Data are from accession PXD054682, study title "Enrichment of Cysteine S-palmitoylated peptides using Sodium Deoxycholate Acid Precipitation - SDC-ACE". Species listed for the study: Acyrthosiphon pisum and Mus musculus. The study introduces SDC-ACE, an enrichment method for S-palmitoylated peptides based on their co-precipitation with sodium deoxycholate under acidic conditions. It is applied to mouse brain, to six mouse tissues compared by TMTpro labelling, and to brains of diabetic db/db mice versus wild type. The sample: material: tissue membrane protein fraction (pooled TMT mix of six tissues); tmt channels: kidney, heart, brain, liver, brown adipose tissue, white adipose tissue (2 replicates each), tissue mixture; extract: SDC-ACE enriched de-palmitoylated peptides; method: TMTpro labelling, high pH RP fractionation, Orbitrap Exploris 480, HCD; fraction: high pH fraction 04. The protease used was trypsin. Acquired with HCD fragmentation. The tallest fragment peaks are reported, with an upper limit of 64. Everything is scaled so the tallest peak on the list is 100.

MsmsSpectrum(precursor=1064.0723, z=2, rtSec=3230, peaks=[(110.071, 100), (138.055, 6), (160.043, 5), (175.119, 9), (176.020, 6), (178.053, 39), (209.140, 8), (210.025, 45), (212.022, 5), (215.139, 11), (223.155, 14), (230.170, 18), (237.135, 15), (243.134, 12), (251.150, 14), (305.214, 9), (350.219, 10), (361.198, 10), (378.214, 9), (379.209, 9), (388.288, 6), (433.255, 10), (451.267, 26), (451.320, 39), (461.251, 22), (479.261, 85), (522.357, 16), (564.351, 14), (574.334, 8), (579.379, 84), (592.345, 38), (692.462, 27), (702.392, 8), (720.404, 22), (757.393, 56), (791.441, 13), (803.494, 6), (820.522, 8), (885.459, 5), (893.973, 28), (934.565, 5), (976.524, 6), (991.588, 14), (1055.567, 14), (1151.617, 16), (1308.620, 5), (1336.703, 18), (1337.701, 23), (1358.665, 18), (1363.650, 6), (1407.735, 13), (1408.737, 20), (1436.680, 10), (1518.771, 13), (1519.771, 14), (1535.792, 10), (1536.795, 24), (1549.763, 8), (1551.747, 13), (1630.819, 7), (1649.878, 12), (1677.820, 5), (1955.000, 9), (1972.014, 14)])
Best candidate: EIVHIQAGQC[+57.0215]GNQIGAK[+304.2071]
Probability correct: 50%
Alternatives: EIVHLQAGQC[+57.0215]GNQIGAK[+304.2071] [50%]
These differ only by I and L, which have the same mass.
Peaks accounted for for the first candidate: 451.320 -> y1, 522.357 -> y2, 579.379 -> y3, 692.462 -> y4, 820.522 -> y5, 934.565 -> y6, 991.588 -> y7, 1151.617 -> y8, 1336.703 -> y10, 1407.735 -> y11, 1535.792 -> y12, 243.134 -> b2, 479.261 -> b4, 592.345 -> b5, 720.404 -> b6, 791.441 -> b7, 976.524 -> b9, 803.494 -> y5-NH3, 1518.771 -> y12-NH3, 461.251 -> b4-H2O, 574.334 -> b5-H2O, 702.392 -> b6-H2O, 215.139 -> a2, 451.267 -> a4, 564.351 -> a5, 209.140 -> int VH-CO, 223.155 -> int HI-CO, 237.135 -> int VH, 251.150 -> int HI, 350.219 -> int IVH, 379.209 -> int HIQ, 110.071 -> Imm-H, 305.214 -> tag ion, 1337.701 -> y10 isotope, 1408.737 -> y11 isotope, 1519.771 -> y12-NH3 isotope